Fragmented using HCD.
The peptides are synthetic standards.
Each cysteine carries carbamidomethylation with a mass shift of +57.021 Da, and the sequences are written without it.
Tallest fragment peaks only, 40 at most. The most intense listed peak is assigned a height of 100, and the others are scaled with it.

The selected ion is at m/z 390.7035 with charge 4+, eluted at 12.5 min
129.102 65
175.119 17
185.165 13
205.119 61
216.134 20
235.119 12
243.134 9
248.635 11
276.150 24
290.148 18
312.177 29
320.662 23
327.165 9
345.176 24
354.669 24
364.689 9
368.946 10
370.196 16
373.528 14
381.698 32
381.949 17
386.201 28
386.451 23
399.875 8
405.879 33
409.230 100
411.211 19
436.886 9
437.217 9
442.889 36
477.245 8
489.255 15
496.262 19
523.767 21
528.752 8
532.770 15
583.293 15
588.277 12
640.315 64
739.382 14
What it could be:
1. SKEPHELVGSSPHR, 99%
PTMs: none | Formula: C66H106N22O22 | Theoretical neutral mass: 1558.7852 Da | Matched intensity: 73% | Bond coverage: 13 of 13 | Residues the ladder does not order: none
Matched peaks:
129.102 65 ?
175.119 17 y1
185.165 13 ?
205.119 61 y3++
216.134 20 b2
235.119 12 internal-PH
243.134 9 internal-EL
248.635 11 y4++
276.150 24 ?
290.148 18 b5++
312.177 29 y2
320.662 23 y6++
327.165 9 b3-H2O
345.176 24 b3
354.669 24 b6++
364.689 9 ?
368.946 10 y13++++
370.196 16 y7++
373.528 14 y10+++
381.698 32 ?
381.949 17 ?
386.201 28 precursor-H2O++++
386.451 23 precursor-NH3++++
399.875 8 ?
405.879 33 y11+++
409.230 100 y3
411.211 19 b7++
436.886 9 ?
437.217 9 ?
442.889 36 ?
477.245 8 internal-PHEL
489.255 15 b9++
496.262 19 y4
523.767 21 b10-H2O++
528.752 8 ?
532.770 15 b10++
583.293 15 y5
588.277 12 ?
640.315 64 y6
739.382 14 y7